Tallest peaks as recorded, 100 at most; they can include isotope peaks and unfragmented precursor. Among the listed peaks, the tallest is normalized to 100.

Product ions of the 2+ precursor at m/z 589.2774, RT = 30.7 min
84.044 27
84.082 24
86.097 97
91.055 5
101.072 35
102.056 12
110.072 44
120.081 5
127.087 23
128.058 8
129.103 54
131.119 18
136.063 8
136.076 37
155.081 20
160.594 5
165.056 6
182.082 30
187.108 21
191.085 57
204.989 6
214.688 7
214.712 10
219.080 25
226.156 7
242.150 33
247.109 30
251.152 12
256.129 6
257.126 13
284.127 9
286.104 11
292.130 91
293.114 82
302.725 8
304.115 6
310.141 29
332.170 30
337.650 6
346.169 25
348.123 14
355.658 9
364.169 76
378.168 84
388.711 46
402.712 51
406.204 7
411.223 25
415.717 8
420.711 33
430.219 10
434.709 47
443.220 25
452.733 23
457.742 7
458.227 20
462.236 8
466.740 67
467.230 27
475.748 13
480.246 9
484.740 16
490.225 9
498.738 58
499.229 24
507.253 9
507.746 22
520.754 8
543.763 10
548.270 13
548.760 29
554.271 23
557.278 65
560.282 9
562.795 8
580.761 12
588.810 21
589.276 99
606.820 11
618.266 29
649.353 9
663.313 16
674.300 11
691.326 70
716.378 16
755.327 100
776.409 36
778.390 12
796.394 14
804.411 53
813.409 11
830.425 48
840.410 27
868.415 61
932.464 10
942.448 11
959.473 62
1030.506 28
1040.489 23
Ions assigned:
84.044  imm(E-H2O)
86.097  imm(L/I)
101.072  imm(Q)
102.056  imm(E)
110.072  imm(H)
136.076  imm(Y)
155.081  b2-CH4SO
182.082  y1
191.085  a2
219.080  b2
242.150  int LQ
251.152  int HL
284.127  b3-CH4SO
292.130  y2-H2O
293.114  y2-NH3
310.141  y2
348.123  b3
378.168  b6²⁺
406.204  y3-NH3
415.717  y6²⁺
434.709  b7²⁺
480.246  y7²⁺
490.225  b8-NH3²⁺
498.738  b8²⁺
507.253  y8-NH3²⁺
554.271  b5-CH4SO
557.278  precursor-CH4SO²⁺
560.282  y4
580.761  precursor-NH3²⁺
589.276  precursor²⁺
618.266  b5
691.326  b6-CH4SO
716.378  y5
755.327  b6
804.411  b7-CH4SO
813.409  y6-NH3
830.425  y6
868.415  b7
942.448  y7-NH3
959.473  y7
1030.506  y8
Sequence: M[Oxidation]AENRHLQY
Posterior probability: 99%
Precursor error: +4.8 ppm
Intensity explained: 59%

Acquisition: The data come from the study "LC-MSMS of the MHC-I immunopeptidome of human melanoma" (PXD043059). Species of origin: Homo sapiens. Recorded for this sample: extract: MHC class I immunoprecipitated peptides. Was there a digestion step? No, the peptides were measured without protease treatment. Note that the instrument was orbitrap.